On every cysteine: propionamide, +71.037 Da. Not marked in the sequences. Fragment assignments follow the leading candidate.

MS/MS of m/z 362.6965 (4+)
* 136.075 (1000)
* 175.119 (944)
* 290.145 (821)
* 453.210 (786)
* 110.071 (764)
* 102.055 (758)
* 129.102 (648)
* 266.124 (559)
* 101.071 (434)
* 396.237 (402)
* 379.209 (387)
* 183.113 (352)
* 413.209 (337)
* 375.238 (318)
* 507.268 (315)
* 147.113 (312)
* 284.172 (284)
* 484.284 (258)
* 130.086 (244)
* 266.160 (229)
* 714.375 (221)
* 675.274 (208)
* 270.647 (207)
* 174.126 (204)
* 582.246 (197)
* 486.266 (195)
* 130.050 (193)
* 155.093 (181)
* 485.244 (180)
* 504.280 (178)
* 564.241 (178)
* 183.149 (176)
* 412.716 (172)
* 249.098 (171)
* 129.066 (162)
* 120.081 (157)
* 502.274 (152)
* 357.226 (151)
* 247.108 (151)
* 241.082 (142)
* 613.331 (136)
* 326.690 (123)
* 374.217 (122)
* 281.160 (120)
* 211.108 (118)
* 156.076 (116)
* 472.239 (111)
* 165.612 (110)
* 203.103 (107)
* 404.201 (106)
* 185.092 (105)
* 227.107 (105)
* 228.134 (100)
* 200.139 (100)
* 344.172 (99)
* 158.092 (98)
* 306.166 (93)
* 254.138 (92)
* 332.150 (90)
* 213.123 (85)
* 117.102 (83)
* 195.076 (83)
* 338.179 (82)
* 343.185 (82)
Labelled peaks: 147.11 y1 +K | 284.17 y2 +H | 484.28 y4 +SL | 613.33 y5 +E | 714.38 y6 +T | 266.12 b2 +HQ | 379.21 b3 +L | 507.27 b4 +Q | 254.14 b4++ | 129.10 y1-H2O | 130.09 y1-NH3 | 266.16 y2-H2O | 412.72 y7-H2O++ | 413.21 y7-NH3++ | 249.10 b2-NH3 | 101.07 imm Q | 102.06 imm E | 110.07 imm H
Possible identities:
1. HQLQVQTESLHK | 0.99
Formula: C62H102N20O20
Calculated mass: 1446.7579 Da
Precursor mass error: -0.7 ppm
Share of listed intensity explained: 39%
Backbone bonds with an ion: 8 of 11
Protein: Early endosome antigen 1 (EEA1, A0AAA9T7M1)
Position in protein: 954-965
Protein's organism: Bos taurus
Residues whose order the peaks leave open: H1-Q2, V5-Q6, S9-L10

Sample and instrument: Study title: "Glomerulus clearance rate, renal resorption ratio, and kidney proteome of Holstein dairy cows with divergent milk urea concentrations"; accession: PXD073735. Biological source: Bos taurus. Experimental condition: strain: German Holstein; material: kidney cortex and medulla; medium: total mixed ration, 15% crude protein. Peptides were generated by digestion with trypsin. MS instrument: Q Exactive HF.